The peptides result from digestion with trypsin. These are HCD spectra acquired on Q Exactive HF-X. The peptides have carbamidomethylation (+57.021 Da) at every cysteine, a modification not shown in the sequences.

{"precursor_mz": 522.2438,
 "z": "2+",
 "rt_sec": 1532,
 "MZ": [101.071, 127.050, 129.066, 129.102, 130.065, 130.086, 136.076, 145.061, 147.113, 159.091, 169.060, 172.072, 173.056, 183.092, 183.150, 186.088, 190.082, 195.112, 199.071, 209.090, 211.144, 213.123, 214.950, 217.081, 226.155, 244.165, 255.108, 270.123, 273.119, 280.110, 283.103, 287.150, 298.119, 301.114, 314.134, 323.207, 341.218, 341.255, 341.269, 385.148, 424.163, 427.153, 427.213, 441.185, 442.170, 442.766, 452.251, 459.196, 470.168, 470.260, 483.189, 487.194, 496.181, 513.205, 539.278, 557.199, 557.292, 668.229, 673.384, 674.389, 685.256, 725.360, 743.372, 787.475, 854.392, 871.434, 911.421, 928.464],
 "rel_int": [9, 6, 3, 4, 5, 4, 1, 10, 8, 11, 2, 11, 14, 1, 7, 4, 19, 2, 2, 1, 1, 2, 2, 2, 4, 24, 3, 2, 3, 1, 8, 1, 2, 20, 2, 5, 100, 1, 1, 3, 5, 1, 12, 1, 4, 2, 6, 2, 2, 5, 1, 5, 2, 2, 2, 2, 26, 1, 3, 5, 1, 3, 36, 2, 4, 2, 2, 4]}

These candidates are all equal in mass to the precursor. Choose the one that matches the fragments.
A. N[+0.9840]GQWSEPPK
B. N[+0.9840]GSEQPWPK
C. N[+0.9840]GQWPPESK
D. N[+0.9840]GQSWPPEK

N[+0.9840]GQWSEPPK, choice A.

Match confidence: near certain
Fragment annotation:
* 101.071 = Q immonium
* 129.102 = y1-H2O+
* 130.086 = y1-NH3+
* 145.061 = a2+
* 147.113 = y1+
* 159.091 = W immonium
* 173.056 = b2+
* 186.088 = internal-GQ
* 195.112 = internal-PP
* 199.071 = internal-SE-H2O
* 217.081 = internal-SE
* 226.155 = y2-H2O+
* 244.165 = y2+
* 273.119 = a3+
* 283.103 = b3-H2O+
* 301.114 = b3+
* 314.134 = internal-SEP
* 323.207 = y3-H2O+
* 341.218 = y3+
* 427.213 = y7-H2O++
* 452.251 = y4-H2O+
* 459.196 = a4+
* 470.168 = b4-NH3+
* 470.260 = y4+
* 487.194 = b4+
* 539.278 = y5-H2O+
* 557.199 = b5-NH3+
* 557.292 = y5+
* 685.256 = b6-H2O+
* 725.360 = y6-H2O+
* 743.372 = y6+
* 871.434 = y7+
* 911.421 = y8-NH3+